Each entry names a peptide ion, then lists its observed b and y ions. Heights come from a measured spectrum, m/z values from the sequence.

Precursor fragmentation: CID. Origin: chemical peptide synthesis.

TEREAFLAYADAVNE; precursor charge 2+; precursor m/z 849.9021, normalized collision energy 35
(262.103 150) [y2]
(361.172 70) [y3]
(387.199 30) [b3]
(432.209 60) [y4]
(516.241 40) [b4]
(541.269 30) [b9^2+]
(547.236 90) [y5]
(576.788 20) [b10^2+]
(587.278 140) [b5]
(618.273 260) [y6]
(634.301 220) [b11^2+]
(669.820 360) [b12^2+]
(719.354 320) [b13^2+]
(734.347 350) [b6]
(776.376 420) [b14^2+]
(781.336 609) [y7]
(799.378 20) [y14^2+]
(918.468 999) [b8]
(965.457 160) [y9]
(1081.531 819) [b9]
(1112.526 80) [y10]
(1152.568 450) [b10]
(1183.563 20) [y11]
(1267.595 250) [b11]
(1312.606 20) [y12]
(1338.632 280) [b12]
(1437.701 799) [b13]

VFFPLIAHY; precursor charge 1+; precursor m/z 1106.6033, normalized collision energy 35
(319.140 70) [y2]
(390.177 140) [y3]
(394.213 10) [b3]
(491.265 20) [b4]
(503.261 150) [y4]
(604.349 130) [b5]
(616.345 40) [y5]
(713.398 889) [y6]
(717.433 270) [b6]
(788.471 350) [b7]
(860.466 380) [y7]
(925.529 999) [b8]
(1007.535 30) [y8]

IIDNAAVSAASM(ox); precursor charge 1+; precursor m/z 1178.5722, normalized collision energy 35
(395.159 30) [y4]
(456.245 20) [b4]
(482.192 140) [y5]
(527.282 50) [b5]
(581.260 260) [y6]
(598.320 80) [b6]
(652.297 250) [y7]
(697.388 509) [b7]
(723.334 110) [y8]
(784.420 140) [b8]
(837.377 360) [y9]
(855.457 519) [b9]
(926.494 999) [b10]
(952.404 100) [y10]
(1013.526 440) [b11]

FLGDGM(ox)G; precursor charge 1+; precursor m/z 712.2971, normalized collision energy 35
(223.075 50) [y2]
(261.160 90) [b2]
(280.096 200) [y3]
(318.181 30) [b3]
(395.123 130) [y4]
(433.208 500) [b4]
(452.145 999) [y5]
(490.230 230) [b5]
(565.229 170) [y6]
(637.265 819) [b6]

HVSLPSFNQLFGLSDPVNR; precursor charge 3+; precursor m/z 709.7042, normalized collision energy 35
(243.145 40) [y4^2+]
(289.162 53) [y2]
(324.167 13) [b3]
(429.227 27) [y8^2+]
(437.251 80) [b4]
(441.727 120) [b8^2+]
(485.283 639) [y4]
(502.762 93) [y9^2+]
(505.756 146) [b9^2+]
(534.303 13) [b5]
(559.304 67) [y10^2+]
(562.298 546) [b10^2+]
(600.310 746) [y5]
(621.336 93) [b6]
(623.333 173) [y11^2+]
(635.833 626) [b11^2+]
(664.343 306) [b12^2+]
(680.354 80) [y12^2+]
(687.342 893) [y6]
(720.885 466) [b13^2+]
(753.889 13) [y13^2+]
(764.401 999) [b14^2+]
(768.404 53) [b7]
(797.405 67) [y14^2+]
(800.426 160) [y7]
(821.915 493) [b15^2+]
(845.931 53) [y15^2+]
(857.448 573) [y8]
(870.441 27) [b16^2+]
(882.447 146) [b8]
(902.473 13) [y16^2+]
(919.975 67) [b17^2+]
(945.989 27) [y17^2+]
(976.997 67) [b18^2+]
(1004.516 320) [y9]
(1010.505 93) [b9]
(1117.600 40) [y10]
(1123.589 107) [b10]
(1245.659 40) [y11]
(1270.658 40) [b11]
(1327.679 13) [b12]

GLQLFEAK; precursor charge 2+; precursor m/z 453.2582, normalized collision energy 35
(147.113 30) [y1]
(171.113 240) [b2]
(218.150 130) [y2]
(299.171 370) [b3]
(347.193 190) [y3]
(368.205 999) [y6^2+]
(412.255 280) [b4]
(424.747 20) [y7^2+]
(494.261 599) [y4]
(559.324 140) [b5]
(607.345 939) [y5]
(688.366 110) [b6]
(735.404 869) [y6]
(759.404 80) [b7]

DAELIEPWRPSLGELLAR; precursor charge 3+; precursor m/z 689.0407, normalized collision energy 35
(316.114 120) [b3]
(429.198 210) [b4]
(429.756 50) [y8^2+]
(472.324 10) [y4]
(478.282 80) [y9^2+]
(542.282 220) [b5]
(556.333 170) [y10^2+]
(649.372 10) [y11^2+]
(658.388 30) [y6]
(671.325 200) [b6]
(697.899 589) [y12^2+]
(704.367 20) [b12^2+]
(762.420 999) [y13^2+]
(818.962 799) [y14^2+]
(853.941 20) [b15^2+]
(875.504 370) [y15^2+]
(910.483 20) [b16^2+]
(940.025 110) [y16^2+]
(954.457 10) [b8]
(955.557 120) [y9]
(1110.558 20) [b9]
(1111.658 20) [y10]

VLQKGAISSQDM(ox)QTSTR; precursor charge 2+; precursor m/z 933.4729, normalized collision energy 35
(341.218 103) [b3]
(363.199 34) [y3]
(464.246 69) [y4]
(469.313 69) [b4]
(526.335 69) [b5]
(592.305 69) [y5]
(597.372 138) [b6]
(710.456 379) [b7]
(739.340 379) [y6]
(763.367 448) [y14^2+]
(795.893 69) [b15^2+]
(797.488 138) [b8]
(827.397 207) [y15^2+]
(854.367 172) [y7]
(883.939 103) [y16^2+]
(884.520 103) [b9]
(982.426 103) [y8]
(1012.579 69) [b10]
(1069.458 344) [y9]
(1127.605 379) [b11]
(1156.490 999) [y10]
(1269.574 379) [y11]
(1340.611 172) [y12]
(1397.633 758) [y13]
(1402.699 34) [b13]
(1525.728 103) [y14]

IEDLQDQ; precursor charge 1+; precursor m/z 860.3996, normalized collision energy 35
(358.161 140) [b3]
(390.162 170) [y3]
(471.245 150) [b4]
(503.246 60) [y4]
(599.304 579) [b5]
(618.273 180) [y5]
(714.330 999) [b6]
(747.316 20) [y6]

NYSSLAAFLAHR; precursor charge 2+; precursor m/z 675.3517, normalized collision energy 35
(278.114 230) [b2]
(312.178 150) [y2]
(365.146 50) [b3]
(383.215 340) [y3]
(449.767 20) [y8^2+]
(452.178 20) [b4]
(493.283 50) [y9^2+]
(496.299 400) [y4]
(536.799 430) [y10^2+]
(565.262 80) [b5]
(588.296 10) [b11^2+]
(618.330 230) [y11^2+]
(636.299 140) [b6]
(643.367 629) [y5]
(707.336 80) [b7]
(714.405 819) [y6]
(785.442 999) [y7]
(854.404 90) [b8]
(898.526 290) [y8]
(967.488 100) [b9]
(985.558 460) [y9]
(1038.526 100) [b10]
(1072.590 460) [y10]
(1175.584 140) [b11]

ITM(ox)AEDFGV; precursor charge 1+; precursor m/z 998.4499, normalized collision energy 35
(433.212 30) [b4]
(562.254 90) [b5]
(566.246 10) [y5]
(637.283 60) [y6]
(677.281 310) [b6]
(784.318 160) [y7]
(824.349 999) [b7]
(881.371 549) [b8]
(885.366 30) [y8]

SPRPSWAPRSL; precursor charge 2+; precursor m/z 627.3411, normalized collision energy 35
(219.134 40) [y2]
(272.166 80) [y5^2+]
(341.193 200) [b3]
(391.701 13) [b7^2+]
(408.722 40) [y7^2+]
(438.246 40) [b4]
(440.227 53) [b8^2+]
(457.248 27) [y8^2+]
(472.288 120) [y4]
(518.278 586) [b9^2+]
(525.278 67) [b5]
(535.299 400) [y9^2+]
(543.325 146) [y5]
(561.794 599) [b10^2+]
(583.825 280) [y10^2+]
(711.357 93) [b6]
(729.404 53) [y6]
(782.394 546) [b7]
(816.436 27) [y7]
(879.447 40) [b8]
(913.489 999) [y8]

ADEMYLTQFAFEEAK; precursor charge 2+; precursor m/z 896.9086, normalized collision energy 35
(316.114 40) [b3]
(347.193 80) [y3]
(447.154 70) [b4]
(476.235 220) [y4]
(592.303 70) [y10^2+]
(610.218 180) [b5]
(623.304 519) [y5]
(694.341 430) [y6]
(723.302 300) [b6]
(739.355 50) [y12^2+]
(803.877 40) [y13^2+]
(824.349 220) [b7]
(841.409 899) [y7]
(861.390 20) [y14^2+]
(952.408 310) [b8]
(969.468 460) [y8]
(1070.515 999) [y9]
(1099.476 190) [b9]
(1170.514 260) [b10]
(1183.599 639) [y10]
(1317.582 160) [b11]
(1346.663 290) [y11]
(1446.625 110) [b12]
(1477.703 40) [y12]
(1575.667 70) [b13]
(1646.704 60) [b14]

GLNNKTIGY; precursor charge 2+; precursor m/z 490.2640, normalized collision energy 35
(171.113 100) [b2]
(182.081 340) [y1]
(239.103 749) [y2]
(285.156 40) [b3]
(352.187 130) [y3]
(371.216 20) [b7^2+]
(399.199 100) [b4]
(405.211 579) [y7^2+]
(453.234 70) [y4]
(461.753 20) [y8^2+]
(527.294 80) [b5]
(581.329 120) [y5]
(628.341 160) [b6]
(695.372 180) [y6]
(741.425 999) [b7]
(798.447 420) [b8]
(809.415 500) [y7]